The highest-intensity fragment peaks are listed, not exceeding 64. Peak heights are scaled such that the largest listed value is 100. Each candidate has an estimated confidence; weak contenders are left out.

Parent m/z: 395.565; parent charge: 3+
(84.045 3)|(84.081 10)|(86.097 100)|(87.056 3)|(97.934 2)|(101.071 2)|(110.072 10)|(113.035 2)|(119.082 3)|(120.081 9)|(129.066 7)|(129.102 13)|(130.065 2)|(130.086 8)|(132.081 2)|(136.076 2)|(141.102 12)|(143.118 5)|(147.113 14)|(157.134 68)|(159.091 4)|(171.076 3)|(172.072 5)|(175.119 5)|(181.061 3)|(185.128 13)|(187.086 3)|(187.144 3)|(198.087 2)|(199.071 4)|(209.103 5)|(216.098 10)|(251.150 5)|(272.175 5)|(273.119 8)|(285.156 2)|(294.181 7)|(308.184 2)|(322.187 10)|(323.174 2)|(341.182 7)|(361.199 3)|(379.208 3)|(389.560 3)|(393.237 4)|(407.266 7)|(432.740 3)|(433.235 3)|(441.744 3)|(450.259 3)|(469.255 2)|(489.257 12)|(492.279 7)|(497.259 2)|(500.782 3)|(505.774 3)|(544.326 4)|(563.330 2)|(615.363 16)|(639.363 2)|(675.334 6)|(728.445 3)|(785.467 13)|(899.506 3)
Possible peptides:
  ALTNGIAHLFK | high, 99%
PTMs: none | Formula: C55H89N15O14 | Theoretical neutral mass: 1183.6713 Da | Intensity explained: 75% | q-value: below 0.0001 | Taxon: Nematostella vectensis | Order taken from the database: A1-L2
Peak identities: 86.097 -> imm. L/I, 157.134 -> a2+, 615.363 -> y5+, 147.113 -> y1+, 785.467 -> y7+, 185.128 -> b2+, 129.102 -> y1-H2O+, 322.187 -> internal IAH, 110.072 -> imm. H, 216.098 -> internal TN, 84.081 -> imm. K-NH3, 120.081 -> imm. F, 130.086 -> y1-NH3+, 273.119 -> internal TNG, 294.181 -> y2+, 407.266 -> y3+, 209.103 -> internal AH, 172.072 -> internal NG, 251.150 -> internal HL, 544.326 -> y4+, 393.237 -> y7++, 899.506 -> y8+, 500.782 -> y9++, 379.208 -> internal GIAH, 441.744 -> y8-NH3++, 87.056 -> imm. N, 728.445 -> y6+, 389.560 -> p-H2O+++, 450.259 -> y8++, 308.184 -> y5++, 198.087 -> internal TN-H2O, 285.156 -> internal NGI, 469.255 -> internal AHLF

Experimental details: The analysed material came from Nematostella vectensis. Proteins were cut into peptides with trypsin. Instrument: Q Exactive (fragmentation by HCD).